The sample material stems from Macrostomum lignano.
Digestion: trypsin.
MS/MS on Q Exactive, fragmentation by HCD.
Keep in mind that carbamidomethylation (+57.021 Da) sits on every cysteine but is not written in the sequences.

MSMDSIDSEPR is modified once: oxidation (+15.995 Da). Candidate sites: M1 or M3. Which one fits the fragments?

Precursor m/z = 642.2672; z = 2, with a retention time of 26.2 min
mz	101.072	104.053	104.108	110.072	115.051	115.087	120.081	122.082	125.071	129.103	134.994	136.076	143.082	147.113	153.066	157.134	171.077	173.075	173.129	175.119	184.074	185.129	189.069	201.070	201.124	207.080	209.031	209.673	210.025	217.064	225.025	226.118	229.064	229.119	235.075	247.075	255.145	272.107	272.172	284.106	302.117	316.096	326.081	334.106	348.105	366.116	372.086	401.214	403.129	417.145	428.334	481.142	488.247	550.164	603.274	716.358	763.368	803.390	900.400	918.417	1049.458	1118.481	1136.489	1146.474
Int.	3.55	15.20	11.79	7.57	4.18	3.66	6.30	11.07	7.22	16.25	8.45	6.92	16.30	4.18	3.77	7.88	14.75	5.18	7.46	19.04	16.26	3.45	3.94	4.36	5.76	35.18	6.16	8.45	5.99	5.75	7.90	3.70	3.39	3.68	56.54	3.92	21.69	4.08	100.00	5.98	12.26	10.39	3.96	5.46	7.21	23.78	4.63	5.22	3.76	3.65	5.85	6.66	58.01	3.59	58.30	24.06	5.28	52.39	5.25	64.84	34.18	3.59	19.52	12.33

The modification is located at M1, i.e. M(+15.99)SMDSIDSEPR. For b2 at 235.075, y9 at 1049.458 and y10 at 1136.489, M1 gives a match and placement on M3 gives none.

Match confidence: 99%
Peak assignments:
M immonium	104.053
b2-CH4SO	171.077
internal SI-CO	173.129
y1	175.119
internal SI	201.124
a2	207.080
b2-H2O	217.064
internal ID	229.119
b2	235.075
internal MD	247.075
y2-NH3	255.145
y2	272.172
b3-CH4SO	302.117
internal SMD-H2O	316.096
internal SMD	334.106
b3-H2O	348.105
b3	366.116
y3	401.214
b4-CH4SO	417.145
b4	481.142
y4	488.247
b5-H2O	550.164
y5	603.274
y6	716.358
y7	803.390
y8-H2O	900.400
y8	918.417
y9	1049.458
y10-H2O	1118.481
y10	1136.489